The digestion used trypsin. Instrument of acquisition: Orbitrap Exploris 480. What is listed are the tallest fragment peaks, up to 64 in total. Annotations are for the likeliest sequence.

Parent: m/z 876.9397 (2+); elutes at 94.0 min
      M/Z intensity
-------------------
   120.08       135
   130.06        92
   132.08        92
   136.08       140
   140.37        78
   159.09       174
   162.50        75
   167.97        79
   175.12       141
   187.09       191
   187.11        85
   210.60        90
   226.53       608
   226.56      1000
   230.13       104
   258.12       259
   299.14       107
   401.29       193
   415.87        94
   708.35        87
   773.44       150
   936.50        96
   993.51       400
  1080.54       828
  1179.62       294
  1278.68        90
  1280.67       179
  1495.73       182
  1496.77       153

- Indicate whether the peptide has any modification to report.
  None to report.

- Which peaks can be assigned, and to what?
  y1 +R 175.12; y3 +LI 401.29; y6 +WAD 773.44; y7 +Y 936.50; y8 +G 993.51; y9 +S 1080.54; y10 +V 1179.62; y11 +T 1280.67; y13 +SQ 1495.73; b2 +AW 258.12; a2 230.13; VS internal 187.11; Imm-Y 136.08; Imm-W 159.09

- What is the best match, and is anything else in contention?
  #1 AWSQTVSGYWADLIR [99%]